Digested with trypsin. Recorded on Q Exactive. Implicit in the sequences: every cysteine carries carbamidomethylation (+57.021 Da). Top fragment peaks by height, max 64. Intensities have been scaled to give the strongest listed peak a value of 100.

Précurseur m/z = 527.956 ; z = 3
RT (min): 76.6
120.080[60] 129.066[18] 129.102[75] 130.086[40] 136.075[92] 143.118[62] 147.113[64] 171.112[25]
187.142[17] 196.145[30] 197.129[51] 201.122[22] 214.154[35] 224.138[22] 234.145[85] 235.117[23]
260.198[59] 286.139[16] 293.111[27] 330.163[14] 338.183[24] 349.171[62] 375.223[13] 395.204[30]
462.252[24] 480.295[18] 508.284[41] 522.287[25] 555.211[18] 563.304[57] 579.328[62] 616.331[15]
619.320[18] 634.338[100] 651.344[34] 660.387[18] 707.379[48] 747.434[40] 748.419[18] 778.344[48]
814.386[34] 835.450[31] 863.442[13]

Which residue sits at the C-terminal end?
Lysine [K].

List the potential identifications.
- SLHGLAQQLATIDSK [99%]

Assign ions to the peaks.
129.102,y1-H2O
130.086,y1-NH3
143.118,GL-CO internal
147.113,y1
171.112,GL internal
201.122,b2
234.145,y2
330.163,TID internal
338.183,b3
349.171,y3
395.204,b4
462.252,y4
480.295,a5
508.284,b5
522.287,precursor-NH3^3
563.304,y5
579.328,b6
616.331,y6-H2O
634.338,y6
707.379,b7
747.434,y7
835.450,b8

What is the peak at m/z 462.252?
The peak at m/z 462.252 belongs to y4, i.e. the last 4 residues (IDSK), charge 1+.

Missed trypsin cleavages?
It has none.

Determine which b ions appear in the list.
b2, b3, b4, b5, b6, b7 and b8.